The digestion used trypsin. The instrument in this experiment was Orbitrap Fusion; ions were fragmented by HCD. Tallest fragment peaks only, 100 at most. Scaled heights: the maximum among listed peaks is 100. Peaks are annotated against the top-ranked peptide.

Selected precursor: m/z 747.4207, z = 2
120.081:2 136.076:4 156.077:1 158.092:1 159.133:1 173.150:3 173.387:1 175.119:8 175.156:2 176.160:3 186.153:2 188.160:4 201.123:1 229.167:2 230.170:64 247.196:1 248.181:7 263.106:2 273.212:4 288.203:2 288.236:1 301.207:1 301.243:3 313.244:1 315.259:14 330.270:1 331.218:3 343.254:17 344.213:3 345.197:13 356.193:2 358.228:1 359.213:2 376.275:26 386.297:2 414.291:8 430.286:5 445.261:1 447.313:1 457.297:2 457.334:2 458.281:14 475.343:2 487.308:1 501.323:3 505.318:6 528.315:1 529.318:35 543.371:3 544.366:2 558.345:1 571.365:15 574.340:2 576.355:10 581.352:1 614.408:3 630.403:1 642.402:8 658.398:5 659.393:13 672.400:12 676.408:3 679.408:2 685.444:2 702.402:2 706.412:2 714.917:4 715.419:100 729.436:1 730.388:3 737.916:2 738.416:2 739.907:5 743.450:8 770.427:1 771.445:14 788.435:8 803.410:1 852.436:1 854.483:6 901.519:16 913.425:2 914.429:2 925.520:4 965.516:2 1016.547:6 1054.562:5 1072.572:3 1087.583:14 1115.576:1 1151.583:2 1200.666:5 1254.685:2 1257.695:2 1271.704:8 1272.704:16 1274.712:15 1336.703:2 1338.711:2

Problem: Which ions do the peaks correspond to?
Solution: 230.170: whole tag, 315.259: a1, 343.254: b1, 376.275: y1, 386.297: a2, 414.291: b2, 487.308: y2-H2O, 501.323: a3, 505.318: y2, 529.318: b3, 558.345: y3-H2O, 576.355: y3, 614.408: a4, 642.402: b4, 659.393: y4-CH4SO, 715.419: precursor-CH4SO++, 738.416: precursor-H2O++, 743.450: a5, 771.445: b5, 788.435: y5-CH4SO, 852.436: y5, 854.483: b6-CH4SO, 901.519: y6-CH4SO, 925.520: b7-CH4SO, 965.516: y6, 1016.547: y7-CH4SO, 1054.562: b8-CH4SO, 1087.583: y8-CH4SO, 1151.583: y8

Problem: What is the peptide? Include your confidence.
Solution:
1. [TMT6plex]-IADLEM[Oxidation]AEK[TMT6plex] - high, 99%